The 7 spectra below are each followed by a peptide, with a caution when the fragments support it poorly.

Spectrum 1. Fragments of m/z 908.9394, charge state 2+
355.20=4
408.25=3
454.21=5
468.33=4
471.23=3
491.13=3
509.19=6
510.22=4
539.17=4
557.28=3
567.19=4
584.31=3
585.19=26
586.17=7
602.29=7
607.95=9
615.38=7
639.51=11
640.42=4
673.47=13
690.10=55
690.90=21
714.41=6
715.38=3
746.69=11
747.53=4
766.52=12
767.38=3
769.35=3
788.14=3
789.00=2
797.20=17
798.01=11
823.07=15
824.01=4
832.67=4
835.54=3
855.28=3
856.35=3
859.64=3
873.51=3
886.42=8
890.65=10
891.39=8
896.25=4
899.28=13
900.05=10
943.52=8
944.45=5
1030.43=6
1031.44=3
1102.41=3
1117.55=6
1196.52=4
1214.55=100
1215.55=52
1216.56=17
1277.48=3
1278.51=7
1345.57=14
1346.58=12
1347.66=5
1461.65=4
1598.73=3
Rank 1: no confident match
Neutral mass: 1815.864 Da

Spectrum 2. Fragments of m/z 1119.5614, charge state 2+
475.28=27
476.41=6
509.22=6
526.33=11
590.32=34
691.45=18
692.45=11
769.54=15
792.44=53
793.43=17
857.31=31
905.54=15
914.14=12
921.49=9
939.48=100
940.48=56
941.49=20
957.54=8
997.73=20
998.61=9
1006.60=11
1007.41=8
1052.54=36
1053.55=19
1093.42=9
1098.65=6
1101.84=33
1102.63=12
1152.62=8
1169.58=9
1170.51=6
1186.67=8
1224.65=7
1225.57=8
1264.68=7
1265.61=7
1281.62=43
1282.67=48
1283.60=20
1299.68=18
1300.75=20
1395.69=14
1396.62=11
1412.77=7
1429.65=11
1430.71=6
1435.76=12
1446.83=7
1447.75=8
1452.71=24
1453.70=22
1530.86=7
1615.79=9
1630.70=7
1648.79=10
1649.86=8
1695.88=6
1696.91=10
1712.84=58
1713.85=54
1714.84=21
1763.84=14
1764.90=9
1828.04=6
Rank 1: unknown
Neutral mass: 2237.108 Da

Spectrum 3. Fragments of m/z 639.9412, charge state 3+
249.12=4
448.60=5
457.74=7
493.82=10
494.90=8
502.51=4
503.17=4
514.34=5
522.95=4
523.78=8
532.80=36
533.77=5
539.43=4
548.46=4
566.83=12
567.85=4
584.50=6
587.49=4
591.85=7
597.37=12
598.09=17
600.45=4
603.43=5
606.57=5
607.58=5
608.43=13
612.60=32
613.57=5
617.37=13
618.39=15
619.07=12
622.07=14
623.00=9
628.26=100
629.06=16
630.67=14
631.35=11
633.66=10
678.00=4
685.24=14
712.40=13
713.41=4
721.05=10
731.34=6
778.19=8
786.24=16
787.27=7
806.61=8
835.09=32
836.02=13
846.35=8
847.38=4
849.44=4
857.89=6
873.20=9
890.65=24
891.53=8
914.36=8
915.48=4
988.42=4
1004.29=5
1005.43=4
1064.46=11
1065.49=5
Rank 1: none found
Neutral mass: 1916.802 Da

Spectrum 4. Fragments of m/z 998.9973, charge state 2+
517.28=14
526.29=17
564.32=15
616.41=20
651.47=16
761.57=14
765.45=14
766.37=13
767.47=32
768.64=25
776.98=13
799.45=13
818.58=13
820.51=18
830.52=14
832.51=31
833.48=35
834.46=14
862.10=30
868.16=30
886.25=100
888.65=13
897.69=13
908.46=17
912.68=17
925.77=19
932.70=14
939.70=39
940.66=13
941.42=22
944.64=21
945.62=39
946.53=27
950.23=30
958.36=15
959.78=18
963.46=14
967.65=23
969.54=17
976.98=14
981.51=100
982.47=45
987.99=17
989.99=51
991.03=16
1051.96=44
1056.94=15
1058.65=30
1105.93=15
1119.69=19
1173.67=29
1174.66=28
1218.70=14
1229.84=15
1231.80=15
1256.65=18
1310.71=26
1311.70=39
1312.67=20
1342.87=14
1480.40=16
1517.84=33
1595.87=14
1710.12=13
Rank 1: none found
Neutral mass: 1995.980 Da

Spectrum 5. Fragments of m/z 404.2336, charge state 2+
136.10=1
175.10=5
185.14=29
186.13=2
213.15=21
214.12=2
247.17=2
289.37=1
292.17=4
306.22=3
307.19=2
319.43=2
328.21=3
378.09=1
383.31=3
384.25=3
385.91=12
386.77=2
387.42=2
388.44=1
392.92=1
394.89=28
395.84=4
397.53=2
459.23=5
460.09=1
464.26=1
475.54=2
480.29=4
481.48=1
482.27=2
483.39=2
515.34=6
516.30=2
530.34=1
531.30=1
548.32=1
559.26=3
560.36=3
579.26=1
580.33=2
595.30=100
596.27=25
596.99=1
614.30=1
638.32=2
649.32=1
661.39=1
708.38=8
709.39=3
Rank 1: no reliable match
Neutral mass: 806.453 Da

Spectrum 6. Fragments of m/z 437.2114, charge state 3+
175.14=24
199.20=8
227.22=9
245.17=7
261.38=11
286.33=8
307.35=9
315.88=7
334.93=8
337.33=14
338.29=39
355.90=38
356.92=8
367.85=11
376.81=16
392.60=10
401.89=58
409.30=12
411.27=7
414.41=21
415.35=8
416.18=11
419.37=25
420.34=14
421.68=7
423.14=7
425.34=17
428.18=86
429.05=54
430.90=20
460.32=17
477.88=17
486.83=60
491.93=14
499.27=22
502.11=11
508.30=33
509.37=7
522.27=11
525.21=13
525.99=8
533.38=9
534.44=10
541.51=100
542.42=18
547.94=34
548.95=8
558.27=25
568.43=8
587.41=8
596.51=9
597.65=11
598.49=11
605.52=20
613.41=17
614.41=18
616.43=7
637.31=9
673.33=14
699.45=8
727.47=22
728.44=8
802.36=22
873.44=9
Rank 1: unidentified
Neutral mass: 1308.612 Da

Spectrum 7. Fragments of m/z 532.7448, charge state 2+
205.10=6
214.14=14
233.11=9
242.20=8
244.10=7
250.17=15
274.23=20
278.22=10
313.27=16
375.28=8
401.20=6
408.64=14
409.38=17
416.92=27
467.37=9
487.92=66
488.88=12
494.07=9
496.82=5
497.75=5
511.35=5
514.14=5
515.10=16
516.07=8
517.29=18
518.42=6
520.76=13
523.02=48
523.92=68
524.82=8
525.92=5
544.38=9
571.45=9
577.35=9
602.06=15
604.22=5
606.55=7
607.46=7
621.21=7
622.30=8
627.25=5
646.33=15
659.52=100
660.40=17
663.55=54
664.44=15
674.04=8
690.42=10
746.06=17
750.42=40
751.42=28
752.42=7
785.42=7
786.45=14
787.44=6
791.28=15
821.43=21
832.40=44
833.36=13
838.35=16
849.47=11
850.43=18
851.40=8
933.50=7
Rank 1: no reliable match
Neutral mass: 1063.475 Da

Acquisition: In terms of species, the sample is from Magallana gigas. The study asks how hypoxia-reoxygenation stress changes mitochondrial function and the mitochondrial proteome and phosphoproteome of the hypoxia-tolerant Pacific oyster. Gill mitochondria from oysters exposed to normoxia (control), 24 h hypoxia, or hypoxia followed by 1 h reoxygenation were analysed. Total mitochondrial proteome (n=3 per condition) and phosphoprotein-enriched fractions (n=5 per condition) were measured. Conditions of this sample: material: gill mitochondria; extract: phosphoprotein-enriched mitochondrial proteins. enzyme=trypsin. The fragment scans are low resolution (about ±0.5 m/z).